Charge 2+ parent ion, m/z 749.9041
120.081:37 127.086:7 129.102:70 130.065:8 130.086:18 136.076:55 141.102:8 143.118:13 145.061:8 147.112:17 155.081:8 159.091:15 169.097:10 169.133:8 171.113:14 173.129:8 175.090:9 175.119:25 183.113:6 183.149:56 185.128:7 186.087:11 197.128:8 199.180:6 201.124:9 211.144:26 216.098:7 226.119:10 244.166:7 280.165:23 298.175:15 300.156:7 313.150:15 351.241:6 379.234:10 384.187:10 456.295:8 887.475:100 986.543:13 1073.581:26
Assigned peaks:
175.12: y1
887.48: y9
986.54: y10
1073.58: y11
145.06: b2
216.10: b3
313.15: b4
226.12: int(GAP)
280.17: int(PIS-H2O)
298.18: int(PIS)
Sequences that fit:
  SGAPISVPVGMGTLGR	good
Calculated mass: 1497.7973 Da | Precursor error: -2.5 ppm | Cleavages seen: 7 of 15 | Cleavage: one end was not made by the enzyme | Residues whose order the peaks leave open: S1-G2, P8-G15

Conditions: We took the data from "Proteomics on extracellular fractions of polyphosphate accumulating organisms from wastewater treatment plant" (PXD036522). Conditions of this sample: organism: polyphosphate accumulating organism enrichment (Ca. Accumulibacter, Dechloromonas); material: extracellular polymeric substances of enrichment biomass; treatment: 13C-acetate labelling; medium: mineral medium with acetate and yeast extract; setting: anaerobic-aerobic sequencing batch reactor, end of aerobic phase; extract: alkaline EPS extraction (0.1 M NaOH, 80 °C). Peptides were produced with trypsin as the protease. Fragment spectra were generated by HCD and measured on Q Exactive.